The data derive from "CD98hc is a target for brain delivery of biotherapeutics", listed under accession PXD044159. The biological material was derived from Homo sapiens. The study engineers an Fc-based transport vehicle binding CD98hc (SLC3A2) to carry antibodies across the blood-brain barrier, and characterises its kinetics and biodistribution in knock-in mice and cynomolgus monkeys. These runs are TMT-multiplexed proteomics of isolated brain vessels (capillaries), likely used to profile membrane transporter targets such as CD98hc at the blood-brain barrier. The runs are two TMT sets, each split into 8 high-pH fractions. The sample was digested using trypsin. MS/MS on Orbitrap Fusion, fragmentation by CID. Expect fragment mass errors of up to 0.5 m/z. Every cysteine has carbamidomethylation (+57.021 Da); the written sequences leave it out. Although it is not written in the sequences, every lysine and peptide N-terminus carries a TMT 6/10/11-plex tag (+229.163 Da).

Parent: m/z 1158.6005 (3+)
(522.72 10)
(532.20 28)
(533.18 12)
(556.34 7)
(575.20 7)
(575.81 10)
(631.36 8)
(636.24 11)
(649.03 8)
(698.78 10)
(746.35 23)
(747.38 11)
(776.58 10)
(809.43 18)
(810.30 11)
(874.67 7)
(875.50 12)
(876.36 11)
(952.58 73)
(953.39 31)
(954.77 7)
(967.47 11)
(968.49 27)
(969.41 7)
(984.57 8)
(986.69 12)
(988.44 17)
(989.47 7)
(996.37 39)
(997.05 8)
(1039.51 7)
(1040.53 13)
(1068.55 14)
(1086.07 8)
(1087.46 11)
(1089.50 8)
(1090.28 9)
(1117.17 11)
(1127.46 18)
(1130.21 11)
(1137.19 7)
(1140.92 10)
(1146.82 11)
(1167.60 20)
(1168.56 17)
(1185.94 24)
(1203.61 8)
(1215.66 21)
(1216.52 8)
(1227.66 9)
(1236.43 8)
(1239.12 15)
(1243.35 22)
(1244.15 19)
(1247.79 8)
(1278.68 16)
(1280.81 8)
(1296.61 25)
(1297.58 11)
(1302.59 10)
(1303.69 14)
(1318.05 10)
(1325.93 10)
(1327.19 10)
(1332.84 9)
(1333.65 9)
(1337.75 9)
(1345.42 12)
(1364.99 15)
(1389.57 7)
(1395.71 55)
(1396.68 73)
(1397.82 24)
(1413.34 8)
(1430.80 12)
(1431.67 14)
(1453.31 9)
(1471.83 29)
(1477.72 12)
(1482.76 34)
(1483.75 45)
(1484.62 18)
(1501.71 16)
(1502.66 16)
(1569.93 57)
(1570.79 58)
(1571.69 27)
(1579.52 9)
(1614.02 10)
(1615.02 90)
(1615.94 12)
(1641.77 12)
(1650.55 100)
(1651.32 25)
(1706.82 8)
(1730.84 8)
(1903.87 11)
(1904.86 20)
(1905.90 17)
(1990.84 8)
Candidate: TPQGPVSATVEVSSPTGFAQSQVLEDVSQAAR picked at isotope +1, tentative; else TPQGPVSATVEVSSPTGFAQSQ[Deamidated]VLEDVSQAAR, doubtful; else TPQGPVSATVEVSSPTGFAQ[Deamidated]SQVLEDVSQAAR, doubtful
Measured neutral mass: 3472.780 Da (M+1 peak)
Peak labels under the best match: y5 (532.20), y5 iso1 (533.18), b3 (556.34), y6 (631.36), y7 (746.35), y7 iso1 (747.38), b6 (809.43), b6 iso1 (810.30), y8 or b16-H2O++ (875.50), y18++ (952.58), b8 (967.47), b18++ (986.69), y9 (988.44), y9 iso1 (989.47), y19++ (996.37), y20++ (1039.51), a9 (1040.53), b9 (1068.55), b20++ (1086.07), y10 (1087.46), y21++ (1089.50), b10 (1167.60), b10 iso1 (1168.56), y11 (1215.66), y11 iso1 (1216.52), b23++ (1243.35), b11-H2O (1278.68), b11 (1296.61), b11 iso1 (1297.58), y12 (1302.59), y26++ (1332.84), b12 (1395.71), y28++ or y13 (1430.80), b13 (1482.76), y14-H2O (1483.75), y14-H2O iso1 (1484.62), y14 (1501.71), y14 iso1 (1502.66), b29-H2O++ or b14 (1569.93), y18 (1903.87), y19 (1990.84)